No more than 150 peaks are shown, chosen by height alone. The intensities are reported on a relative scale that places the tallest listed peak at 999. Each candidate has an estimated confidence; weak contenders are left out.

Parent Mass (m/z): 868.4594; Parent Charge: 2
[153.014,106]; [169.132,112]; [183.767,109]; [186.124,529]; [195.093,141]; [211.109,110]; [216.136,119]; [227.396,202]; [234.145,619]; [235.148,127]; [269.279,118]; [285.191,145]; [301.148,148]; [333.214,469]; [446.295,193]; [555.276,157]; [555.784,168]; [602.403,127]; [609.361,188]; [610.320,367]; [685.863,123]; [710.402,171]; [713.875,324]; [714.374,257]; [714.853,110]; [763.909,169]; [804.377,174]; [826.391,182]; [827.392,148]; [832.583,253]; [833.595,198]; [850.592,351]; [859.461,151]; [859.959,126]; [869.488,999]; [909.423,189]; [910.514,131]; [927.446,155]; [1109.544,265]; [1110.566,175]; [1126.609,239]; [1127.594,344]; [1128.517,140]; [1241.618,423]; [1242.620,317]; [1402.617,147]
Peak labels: y2 234.15, int GK 186.12, y3 333.21, y11 1241.62, b6 610.32, y13++ 713.88, y11 iso1 1242.62, b11-H2O 1109.54, y13++ iso1 714.37, y10 1126.61, y4 446.30, b9-H2O 909.42, y5 609.36, b8 826.39, y6 710.40, b11-H2O++ 555.28, b9 927.45, parent-H2O++ 859.46, int GKD 301.15, b8 iso1 827.39, int VGK 285.19, y8 910.51, y2 iso1 235.15, parent-H2O++ iso1 859.96, y2-H2O 216.14, b2 211.11
Suggested sequence: (pyro)-QVVGKDTDTVTYLVSK [0.99]
Modifications: cyclisation to pyroglutamate on the N-terminus
Molecular formula: C77H126N18O27
Monoisotopic mass: 1734.9040 Da
Explained intensity: 59%
Protein match: Small ribosomal subunit protein bS1 (rpsA, Q8CWR9)
Organism: Streptococcus pneumoniae
Stretches of unproven order: Q1-V2, G4-K5, T7-D8, S15-K16

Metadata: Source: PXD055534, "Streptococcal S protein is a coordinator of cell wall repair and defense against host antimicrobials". organism=Streptococcus pneumoniae D39. Sample conditions: strain: D39; material: cell lysate; medium: C+Y medium; time: exponential phase (OD600 0.2); extract: GFP-Trap pull-down. The digest was prepared with trypsin. The experiment used Orbitrap Exploris 480 as its mass spectrometer.